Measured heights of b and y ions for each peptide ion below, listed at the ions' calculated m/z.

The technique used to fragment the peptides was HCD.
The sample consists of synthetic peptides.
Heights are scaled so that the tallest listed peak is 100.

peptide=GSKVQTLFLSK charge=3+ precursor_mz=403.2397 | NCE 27
145.061; 6 b2
147.113; 15 y1
234.145; 64 y2
247.652; 9 y4 2+
250.645; 3 b5 2+
273.156; 5 b3
301.169; 5 b6 2+
304.194; 2 y5 2+
347.229; 38 y3
372.224; 11 b4
494.297; 100 y4
500.283; 12 b5
532.329; 9 y9 2+
575.845; 3 y10 2+
601.330; 29 b6
607.381; 17 y5
708.429; 10 y6
714.414; 3 b7
836.488; 2 y7
935.556; 2 y8

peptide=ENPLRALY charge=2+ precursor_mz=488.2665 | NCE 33
182.081; 21 y1
244.093; 10 b2
295.165; 1 y2
366.724; 23 y6 2+
522.303; 7 y4
610.331; 1 b5
635.388; 12 y5
681.368; 3 b6
732.440; 100 y6
794.452; 4 b7

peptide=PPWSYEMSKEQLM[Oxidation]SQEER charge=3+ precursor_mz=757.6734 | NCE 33
175.119; 54 y1
195.113; 20 b2
304.162; 61 y2
381.192; 16 b3
433.204; 10 y3
468.224; 18 b4
561.263; 21 y4
618.274; 34 b10 2+
631.287; 20 b5
647.309; 7 y10 2+
648.295; 100 y5
682.303; 23 b11 2+
690.825; 7 y11 2+
756.345; 10 y12 2+
760.330; 39 b6
795.330; 51 y6
820.866; 8 y13 2+
891.371; 38 b7
902.398; 18 y14 2+
908.414; 38 y7
945.914; 48 y15 2+
978.403; 26 b8
1036.473; 30 y8
1038.954; 30 y16 2+
1087.480; 31 y17 2+
1106.498; 16 b9
1165.515; 25 y9

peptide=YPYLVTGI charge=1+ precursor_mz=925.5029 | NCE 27
132.102; 1 y1
189.123; 2 y2
261.123; 65 b2
290.171; 16 y3
389.239; 6 y4
424.187; 77 b3
502.324; 7 y5
537.271; 100 b4
636.339; 98 b5
665.387; 4 y6
737.387; 29 b6
762.440; 12 y7
794.408; 16 b7

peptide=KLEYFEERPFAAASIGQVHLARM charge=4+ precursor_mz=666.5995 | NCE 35
150.058; 11 y1
242.186; 20 b2
306.159; 9 y2
314.173; 62 y5 2+
363.708; 15 y6 2+
371.229; 15 b3
377.197; 36 y3
427.737; 4 y7 2+
456.248; 31 y8 2+
490.281; 62 y4
512.790; 11 y9 2+
534.292; 4 b4
547.275; 2 b14 3+
548.277; 5 b8 2+
556.306; 7 y10 2+
591.824; 4 y11 2+
618.665; 9 y17 3+
627.340; 100 y5
661.679; 2 y18 3+
681.361; 2 b5
705.856; 7 b11 2+
710.702; 9 y19 3+
725.372; 4 b19 3+
726.408; 35 y6
736.396; 5 y14 2+
741.375; 13 b12 2+
765.056; 11 y20 3+
776.893; 20 b13 2+
808.071; 11 y21 3+
810.403; 7 b6
820.409; 31 b14 2+
845.765; 5 y22 3+
854.466; 13 y7
862.972; 4 y16 2+
905.462; 7 b16 2+
911.488; 45 y8
927.494; 5 y17 2+
969.491; 5 b17 2+
992.015; 5 y18 2+
1024.572; 5 y9
1065.549; 13 y19 2+
1111.604; 7 y10
1147.081; 7 y20 2+

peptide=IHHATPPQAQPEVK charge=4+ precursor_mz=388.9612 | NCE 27
147.113; 9 y1
236.642; 12 y4 2+
246.181; 34 y2
251.150; 6 b2
252.138; 2 b7 3+
280.651; 5 b5 2+
294.824; 7 b8 3+
318.503; 1 b9 3+
329.177; 31 b6 2+
375.224; 5 y3
377.703; 39 b7 2+
388.209; 8 b3
441.733; 40 b8 2+
459.246; 4 b4
472.277; 100 y4
477.251; 10 b9 2+
497.272; 2 y9 2+
560.294; 33 b5
583.314; 13 y11 2+
600.335; 1 y5
657.347; 4 b6
671.372; 8 y6
754.399; 1 b7
882.458; 1 b8

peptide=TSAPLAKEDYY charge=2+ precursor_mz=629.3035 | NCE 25
182.081; 43 y1
189.087; 12 b2
260.124; 5 b3
345.145; 9 y2
499.745; 100 y8 2+
535.264; 31 y9 2+
538.767; 4 b10 2+
541.298; 2 b6
717.309; 7 y5
788.346; 19 y6
901.430; 13 y7
913.463; 15 b9
998.483; 88 y8
1069.520; 13 y9
1076.526; 20 b10
1156.552; 2 y10

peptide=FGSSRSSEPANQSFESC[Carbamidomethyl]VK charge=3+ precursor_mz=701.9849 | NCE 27
147.113; 13 y1
205.097; 11 b2
246.181; 5 y2
468.215; 17 b9 2+
493.244; 25 y4
503.733; 12 b10 2+
560.755; 15 b11 2+
622.294; 31 b6
624.784; 28 b12 2+
633.793; 29 y11 2+
668.300; 7 b13 2+
709.326; 12 b7
769.355; 51 y6
838.369; 100 b8
856.387; 91 y7
950.429; 5 y17 2+
978.939; 7 y18 2+
984.445; 24 y8
1006.459; 45 b10
1098.488; 27 y9
1120.502; 18 b11
1169.526; 11 y10
1266.578; 7 y11

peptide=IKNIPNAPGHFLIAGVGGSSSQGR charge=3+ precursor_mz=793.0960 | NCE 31
175.119; 15 y1
232.140; 4 y2
242.186; 34 b2
356.229; 49 b3
360.199; 6 y3
447.231; 5 y4
469.313; 21 b4
521.793; 15 b10 2+
534.263; 8 y5
595.327; 32 b11 2+
621.295; 8 y6
651.870; 28 b12 2+
668.354; 3 y14 2+
678.317; 22 y7
708.411; 7 b13 2+
735.338; 85 y8
736.884; 5 y15 2+
751.446; 5 b7
765.395; 4 y16 2+
772.441; 4 b15 2+
813.921; 24 y17 2+
821.975; 3 b16 2+
834.406; 33 y9
849.440; 12 y18 2+
891.428; 88 y10
905.520; 3 b9
906.461; 6 y19 2+
954.987; 72 y20 2+
962.465; 100 y11
1011.529; 9 y21 2+
1042.579; 6 b10
1068.551; 5 y22 2+
1075.549; 57 y12
1132.598; 2 y23 2+
1188.633; 29 y13
1189.648; 19 b11
1302.732; 2 b12
1335.702; 18 y14
1472.760; 5 y15
1529.782; 3 y16
1626.835; 11 y17